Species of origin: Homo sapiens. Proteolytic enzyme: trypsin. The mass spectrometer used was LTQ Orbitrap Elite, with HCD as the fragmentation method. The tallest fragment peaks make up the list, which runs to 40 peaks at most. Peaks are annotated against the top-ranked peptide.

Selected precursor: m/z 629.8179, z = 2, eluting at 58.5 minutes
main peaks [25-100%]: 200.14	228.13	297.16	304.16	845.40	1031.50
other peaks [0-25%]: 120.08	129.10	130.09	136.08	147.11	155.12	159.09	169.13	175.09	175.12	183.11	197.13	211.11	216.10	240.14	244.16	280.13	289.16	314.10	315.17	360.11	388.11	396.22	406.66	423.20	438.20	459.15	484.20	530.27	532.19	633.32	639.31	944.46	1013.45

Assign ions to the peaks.
175.12 is y1 +R; 304.16 is y2 +E; 633.32 is y5 +TID; 845.40 is y7 +PD; 423.20 is y7++; 944.46 is y8 +V; 1031.50 is y9 +S; 228.13 is b2 +NL; 315.17 is b3 +S; 211.11 is b2-NH3; 297.16 is b3-H2O; 396.22 is b4-H2O; 200.14 is a2; 169.13 is internal VP-CO; 197.13 is internal VP

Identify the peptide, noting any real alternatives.
NLSVPDTIDER [99%]

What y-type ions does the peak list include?
y1, y2, y5, y7, y8 and y9.

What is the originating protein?
Plastin-2 (LCP1, P13796), residues 168 to 178 (shared; other genes: 1).

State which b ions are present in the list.
b2 and b3.